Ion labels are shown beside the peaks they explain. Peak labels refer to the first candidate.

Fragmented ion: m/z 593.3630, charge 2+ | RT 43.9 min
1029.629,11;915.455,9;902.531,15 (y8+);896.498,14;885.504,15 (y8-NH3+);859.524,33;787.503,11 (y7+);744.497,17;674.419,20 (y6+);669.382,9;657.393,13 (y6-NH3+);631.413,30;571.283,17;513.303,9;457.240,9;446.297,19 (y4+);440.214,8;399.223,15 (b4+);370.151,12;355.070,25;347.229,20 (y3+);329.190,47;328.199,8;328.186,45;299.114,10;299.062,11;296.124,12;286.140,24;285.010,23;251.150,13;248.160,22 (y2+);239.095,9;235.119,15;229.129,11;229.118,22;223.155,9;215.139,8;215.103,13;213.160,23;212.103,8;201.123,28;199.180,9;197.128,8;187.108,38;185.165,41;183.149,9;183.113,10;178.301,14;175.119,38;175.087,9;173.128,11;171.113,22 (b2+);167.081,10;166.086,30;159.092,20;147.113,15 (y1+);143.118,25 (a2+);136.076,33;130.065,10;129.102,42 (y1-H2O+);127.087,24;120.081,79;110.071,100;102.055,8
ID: LGIDLGK(+43.01)VVTK (good)
PTMs: carbamylation on K7
Intensity explained: 20%
Backbone bonds with an ion: 8 of 10
Protein: ribose-phosphate diphosphokinase (O3P69_000617, A0AAW0UVH4)
Species: Scylla paramamosain
Neutral mass: 1184.711 Da
Order not shown by the fragments: L1-G2, G6-K7

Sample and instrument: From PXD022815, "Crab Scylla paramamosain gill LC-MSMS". Organism(s): Scylla paramamosain. Digestion protease: trypsin. The spectra come from Orbitrap Fusion Lumos, and fragmentation was by HCD.